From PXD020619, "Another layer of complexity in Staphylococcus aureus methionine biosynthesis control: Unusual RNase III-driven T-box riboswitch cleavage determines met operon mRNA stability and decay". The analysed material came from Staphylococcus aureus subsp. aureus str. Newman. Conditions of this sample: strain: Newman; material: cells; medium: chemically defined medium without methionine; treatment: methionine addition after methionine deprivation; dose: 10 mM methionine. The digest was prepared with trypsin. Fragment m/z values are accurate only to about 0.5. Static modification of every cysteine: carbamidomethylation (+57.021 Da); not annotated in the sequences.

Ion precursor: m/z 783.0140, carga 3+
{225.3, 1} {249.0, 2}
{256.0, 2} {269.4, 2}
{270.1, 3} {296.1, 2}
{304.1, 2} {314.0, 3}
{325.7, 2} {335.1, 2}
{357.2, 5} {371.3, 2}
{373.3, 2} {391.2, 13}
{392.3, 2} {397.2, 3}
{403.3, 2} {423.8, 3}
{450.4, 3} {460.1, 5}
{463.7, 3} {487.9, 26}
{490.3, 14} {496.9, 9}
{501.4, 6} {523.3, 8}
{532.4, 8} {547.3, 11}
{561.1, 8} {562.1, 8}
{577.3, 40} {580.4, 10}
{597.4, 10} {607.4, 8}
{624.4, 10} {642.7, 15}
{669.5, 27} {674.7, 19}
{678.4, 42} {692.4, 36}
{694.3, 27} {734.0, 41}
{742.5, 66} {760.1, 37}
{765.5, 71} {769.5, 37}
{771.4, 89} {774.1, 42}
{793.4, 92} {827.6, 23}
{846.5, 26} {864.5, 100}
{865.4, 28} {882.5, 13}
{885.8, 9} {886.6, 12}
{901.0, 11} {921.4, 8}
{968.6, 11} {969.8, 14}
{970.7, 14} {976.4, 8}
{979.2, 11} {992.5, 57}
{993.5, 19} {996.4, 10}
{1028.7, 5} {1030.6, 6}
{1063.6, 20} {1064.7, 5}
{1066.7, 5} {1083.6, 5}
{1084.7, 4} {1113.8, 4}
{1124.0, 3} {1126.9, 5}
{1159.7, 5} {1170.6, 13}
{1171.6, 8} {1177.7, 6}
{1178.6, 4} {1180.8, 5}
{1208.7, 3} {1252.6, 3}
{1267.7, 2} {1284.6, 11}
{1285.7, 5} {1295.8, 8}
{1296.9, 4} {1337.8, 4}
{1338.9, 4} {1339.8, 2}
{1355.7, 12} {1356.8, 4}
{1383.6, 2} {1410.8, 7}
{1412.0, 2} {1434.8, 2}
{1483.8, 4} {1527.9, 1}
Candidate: SKDESFTSNSSNAQATDSVSER
ID confidence: 99%
Modifications: none; Chemical formula: C92H147N29O43; Monoisotopic mass: 2346.0208 Da; Precursor mass error: -0.2 ppm; Share of listed intensity explained: 55%; Specificity: one end was not made by the enzyme
Peak assignments: 391.2: y3, 392.3: y3 M+1, 490.3: y4, 496.9: y9²⁺, 532.4: y10²⁺, 547.3: b5, 577.3: y5, 580.4: y11-H2O²⁺, 642.7: b12²⁺, 669.5: b13-H2O²⁺, 678.4: b13²⁺, 692.4: y6, 694.3: b6, 742.5: b14²⁺, 793.4: y7, 827.6: y16²⁺, 846.5: y8-H2O, 864.5: y8, 882.5: b8, 885.8: b17²⁺, 901.0: y17²⁺, 979.2: b19²⁺, 992.5: y9, 993.5: y9 M+1, 996.4: b9, 1063.6: y10, 1064.7: y10 M+1, 1066.7: y20²⁺, 1083.6: b10, 1170.6: b11, 1171.6: b11 M+1, 1177.7: y11, 1178.6: y11 M+1, 1284.6: b12, 1285.7: b12 M+1, 1355.7: b13, 1356.8: b13 M+1, 1483.8: b14